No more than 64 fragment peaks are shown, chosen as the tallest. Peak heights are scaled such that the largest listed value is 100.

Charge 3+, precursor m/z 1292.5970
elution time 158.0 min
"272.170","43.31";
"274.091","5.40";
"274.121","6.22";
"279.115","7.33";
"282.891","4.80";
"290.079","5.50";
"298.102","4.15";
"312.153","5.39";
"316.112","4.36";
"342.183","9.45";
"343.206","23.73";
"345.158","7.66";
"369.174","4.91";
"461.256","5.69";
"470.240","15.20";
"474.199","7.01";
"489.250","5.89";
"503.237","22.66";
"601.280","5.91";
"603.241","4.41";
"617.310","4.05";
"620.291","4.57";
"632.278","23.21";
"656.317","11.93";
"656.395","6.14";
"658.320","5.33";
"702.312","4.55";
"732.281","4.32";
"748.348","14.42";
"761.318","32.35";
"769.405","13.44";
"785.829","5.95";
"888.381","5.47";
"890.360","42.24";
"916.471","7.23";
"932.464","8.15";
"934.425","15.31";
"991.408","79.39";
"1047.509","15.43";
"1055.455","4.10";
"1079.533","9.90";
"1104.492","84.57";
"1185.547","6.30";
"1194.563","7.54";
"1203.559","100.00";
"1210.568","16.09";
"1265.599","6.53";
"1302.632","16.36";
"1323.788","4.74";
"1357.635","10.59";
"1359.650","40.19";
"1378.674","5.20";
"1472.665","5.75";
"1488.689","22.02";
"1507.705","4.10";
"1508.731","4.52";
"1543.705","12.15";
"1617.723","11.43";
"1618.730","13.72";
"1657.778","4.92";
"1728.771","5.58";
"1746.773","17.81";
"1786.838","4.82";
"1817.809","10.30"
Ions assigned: 272.170 = y2 +PR, 343.206 = y3 +A, 503.237 = y4 +C[+57.0215], 632.278 = y5 +E, 761.318 = y6 +E, 890.360 = y7 +E, 991.408 = y8 +T, 1104.492 = y9 +L, 1203.559 = y10 +V, 1302.632 = y11 +V, 1359.650 = y12 +G, 1488.689 = y13 +E, 1617.723 = y14 +E, 1746.773 = y15 +E, 1817.809 = y16 +A, 279.115 = b2 +FM, 489.250 = b4 +PI, 620.291 = b5 +M, 748.348 = b6 +Q, 934.425 = b7 +W, 1047.509 = b8 +L, 1210.568 = b9 +Y, 1357.635 = b10 +F, 1472.665 = b11 +D, 1543.705 = b12 +A, 1185.547 = y10-H2O, 1728.771 = y15-H2O, 461.256 = a4, 274.121 = internal-C[+57.0215]L, 290.079 = internal-EC[+57.0215], 298.102 = internal-EEG-H2O, 316.112 = internal-EEG, 342.183 = internal-MPI, 345.158 = internal-C[+57.0215]LA, 470.240 = internal-PIMQ, 474.199 = internal-ALEC[+57.0215], 656.317 = internal-PIMQW, 769.405 = internal-PIMQWL, 1618.730 = y14 iso1
Top hit: FMPIMQWLYFDALEC[+57.0215]LAEEEGVVLTEEEC[+57.0215]APR
Conf.: very high
Other contenders: none found
Chemical formula: C173H259N39O54S4
Calculated monoisotopic mass: 3874.7602 Da
Share of listed intensity explained: 85%
Cleavages seen: 25 of 31
Measured neutral mass: 3874.769 Da
Residues the ladder does not order: F1-M2, P3-I4, L13-L16, P31-R32

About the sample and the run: The analysed material came from Sparus aurata. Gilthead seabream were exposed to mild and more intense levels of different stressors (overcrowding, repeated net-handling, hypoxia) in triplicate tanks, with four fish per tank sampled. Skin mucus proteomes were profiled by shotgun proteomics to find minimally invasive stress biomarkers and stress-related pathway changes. Experimental condition: material: skin mucus; treatment: hypoxia. Protease for the digest: trypsin. Instrument of acquisition: Q Exactive.